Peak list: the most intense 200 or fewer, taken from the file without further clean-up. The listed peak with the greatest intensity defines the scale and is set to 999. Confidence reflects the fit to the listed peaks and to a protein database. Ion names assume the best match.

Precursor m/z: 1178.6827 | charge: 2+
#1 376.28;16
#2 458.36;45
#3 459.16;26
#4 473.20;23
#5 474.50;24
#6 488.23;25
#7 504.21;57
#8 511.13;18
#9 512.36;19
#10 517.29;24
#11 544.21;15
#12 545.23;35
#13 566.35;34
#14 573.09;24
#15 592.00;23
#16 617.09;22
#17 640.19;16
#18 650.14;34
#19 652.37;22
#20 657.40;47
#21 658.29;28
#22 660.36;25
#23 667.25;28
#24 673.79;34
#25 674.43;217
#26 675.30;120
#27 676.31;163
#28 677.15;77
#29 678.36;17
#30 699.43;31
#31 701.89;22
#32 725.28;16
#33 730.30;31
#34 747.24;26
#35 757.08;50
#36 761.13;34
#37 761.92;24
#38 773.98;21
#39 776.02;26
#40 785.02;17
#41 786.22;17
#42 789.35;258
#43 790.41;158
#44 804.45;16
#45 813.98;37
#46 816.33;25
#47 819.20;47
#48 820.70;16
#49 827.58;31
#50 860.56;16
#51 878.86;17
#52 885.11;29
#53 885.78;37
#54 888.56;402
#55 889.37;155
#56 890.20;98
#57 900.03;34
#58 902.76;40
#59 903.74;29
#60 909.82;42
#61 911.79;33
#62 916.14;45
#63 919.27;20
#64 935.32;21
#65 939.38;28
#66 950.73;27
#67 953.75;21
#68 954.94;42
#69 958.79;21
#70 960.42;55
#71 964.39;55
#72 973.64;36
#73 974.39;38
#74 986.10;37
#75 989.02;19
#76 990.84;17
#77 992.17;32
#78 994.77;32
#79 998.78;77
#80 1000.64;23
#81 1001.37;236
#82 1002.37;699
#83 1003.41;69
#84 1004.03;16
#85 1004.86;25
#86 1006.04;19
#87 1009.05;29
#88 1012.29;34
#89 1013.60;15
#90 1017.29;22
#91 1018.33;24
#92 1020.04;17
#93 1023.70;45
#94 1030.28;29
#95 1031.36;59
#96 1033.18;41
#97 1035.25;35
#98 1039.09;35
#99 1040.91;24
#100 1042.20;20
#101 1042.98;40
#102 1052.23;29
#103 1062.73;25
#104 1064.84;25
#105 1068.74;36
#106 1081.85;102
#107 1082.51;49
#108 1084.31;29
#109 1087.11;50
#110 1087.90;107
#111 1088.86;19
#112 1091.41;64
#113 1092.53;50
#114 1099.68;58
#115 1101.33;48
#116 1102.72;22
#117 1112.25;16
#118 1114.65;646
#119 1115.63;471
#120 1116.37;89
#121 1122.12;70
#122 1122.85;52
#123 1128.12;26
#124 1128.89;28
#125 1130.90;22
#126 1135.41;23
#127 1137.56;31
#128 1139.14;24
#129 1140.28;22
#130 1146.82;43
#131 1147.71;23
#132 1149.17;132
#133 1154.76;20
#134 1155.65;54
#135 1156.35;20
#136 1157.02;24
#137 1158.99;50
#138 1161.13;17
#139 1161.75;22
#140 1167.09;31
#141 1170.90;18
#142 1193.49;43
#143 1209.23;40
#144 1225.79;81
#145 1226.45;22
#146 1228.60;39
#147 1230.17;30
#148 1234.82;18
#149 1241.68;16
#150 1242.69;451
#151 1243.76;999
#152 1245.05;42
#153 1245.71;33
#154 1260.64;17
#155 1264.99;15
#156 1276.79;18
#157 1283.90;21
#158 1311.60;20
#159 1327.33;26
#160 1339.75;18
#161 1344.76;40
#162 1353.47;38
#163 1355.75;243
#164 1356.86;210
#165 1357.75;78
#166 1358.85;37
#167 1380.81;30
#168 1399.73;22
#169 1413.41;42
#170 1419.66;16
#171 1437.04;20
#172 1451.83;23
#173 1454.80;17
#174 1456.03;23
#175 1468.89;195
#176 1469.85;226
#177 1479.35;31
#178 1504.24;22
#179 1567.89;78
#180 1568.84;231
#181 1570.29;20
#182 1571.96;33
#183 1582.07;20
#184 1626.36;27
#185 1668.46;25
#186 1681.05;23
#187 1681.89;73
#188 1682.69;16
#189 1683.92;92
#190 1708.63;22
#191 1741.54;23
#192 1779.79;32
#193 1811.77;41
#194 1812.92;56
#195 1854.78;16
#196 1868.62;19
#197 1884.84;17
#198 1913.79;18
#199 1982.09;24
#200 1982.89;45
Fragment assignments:
- y1, 376.28
- y4, 674.43
- y9, 1242.69
- y10, 1355.75
- y11, 1468.89
- y13, 1681.05
- b3, 545.23
- b4, 676.31
- b6, 888.56
- b7, 1001.37
- b8, 1114.65
- b11, 1454.80
- y4-NH3, 657.40
- y11-NH3, 1451.83
- a3, 517.29
- a7, 973.64
- y5 or b5, 789.35
- y4 M+1, 675.30
- b4 M+1, 677.15
- b6 M+1, 889.37
- b8 M+1, 1115.63
- y10 M+1, 1356.86
Match: [+229.1629]-DLSMIVLLPNEIDGLQK[+229.1629] - confident
Elemental formula: C100[13C]8H184N22[15N]2O31S
Monoisotopic mass: 2355.3489 Da
Error: +0.8 ppm
Share of listed intensity explained: 33%
Measured neutral mass: 2355.351 Da
Residues the ladder does not order: D1-S3, I5-V6, P9-E11, I12-D13, G14-Q16

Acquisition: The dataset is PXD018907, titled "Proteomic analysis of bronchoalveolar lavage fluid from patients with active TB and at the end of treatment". The sample material stems from Homo sapiens. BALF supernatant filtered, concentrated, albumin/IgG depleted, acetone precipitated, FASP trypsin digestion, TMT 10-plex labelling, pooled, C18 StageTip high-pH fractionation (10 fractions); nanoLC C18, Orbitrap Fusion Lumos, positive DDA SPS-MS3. Sample conditions: material: bronchoalveolar lavage fluid supernatant; mixed groups: active TB pretreatment and end of treatment in one TMT set; extract: albumin and IgG depleted, C18 StageTip fractionated peptides; fraction: fraction 7. Enzyme: trypsin. Peptides were fragmented with CID and the spectra were recorded on Orbitrap Fusion Lumos. The fragment scans are low resolution (about ±0.5 m/z).